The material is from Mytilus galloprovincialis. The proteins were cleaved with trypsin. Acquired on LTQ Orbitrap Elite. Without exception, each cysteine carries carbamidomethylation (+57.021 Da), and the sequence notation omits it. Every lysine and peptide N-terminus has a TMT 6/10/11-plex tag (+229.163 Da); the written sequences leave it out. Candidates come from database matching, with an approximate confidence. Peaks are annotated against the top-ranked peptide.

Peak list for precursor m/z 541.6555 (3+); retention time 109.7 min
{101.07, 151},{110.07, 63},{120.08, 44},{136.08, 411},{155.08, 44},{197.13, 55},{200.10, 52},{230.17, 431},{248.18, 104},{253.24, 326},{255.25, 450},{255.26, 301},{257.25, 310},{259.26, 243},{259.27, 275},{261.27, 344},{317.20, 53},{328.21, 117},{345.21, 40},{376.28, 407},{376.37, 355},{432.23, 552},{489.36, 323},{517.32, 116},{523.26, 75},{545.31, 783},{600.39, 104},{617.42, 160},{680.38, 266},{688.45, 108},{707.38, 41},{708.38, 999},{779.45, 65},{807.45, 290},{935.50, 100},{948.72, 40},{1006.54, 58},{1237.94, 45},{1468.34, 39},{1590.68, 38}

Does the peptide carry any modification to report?
None to report.

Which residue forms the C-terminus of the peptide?
Lysine, symbol K.

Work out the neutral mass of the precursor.
(m/z − 1.00728) × 3 = 1621.945 Da.

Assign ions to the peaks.
y1	376.28
y2	489.36
y3	617.42
y4	688.45
b1	317.20
b2	432.23
b3	545.31
b4	708.38
b5	807.45
b6	935.50
b7	1006.54
y3-NH3	600.39
a3	517.32
a4	680.38
a5	779.45
int QA	200.10
immonium Q	101.07
immonium Y	136.08
whole tag	230.17

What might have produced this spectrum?
SDLYVQAQIK (99%)

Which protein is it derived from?
ZP domain-containing protein (MGAL_10B089244, A0A8B6GJD2), residues 63 to 72 (not unique: other genes encoding it, 2).

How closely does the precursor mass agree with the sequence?
The mass error is +0.1 ppm, as the calculated m/z is 541.6554.

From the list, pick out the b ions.
b1, b2, b3, b4, b5, b6 and b7.

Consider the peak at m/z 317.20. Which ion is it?
The peak at m/z 317.20 is b1: the first residue (S), charge 1+.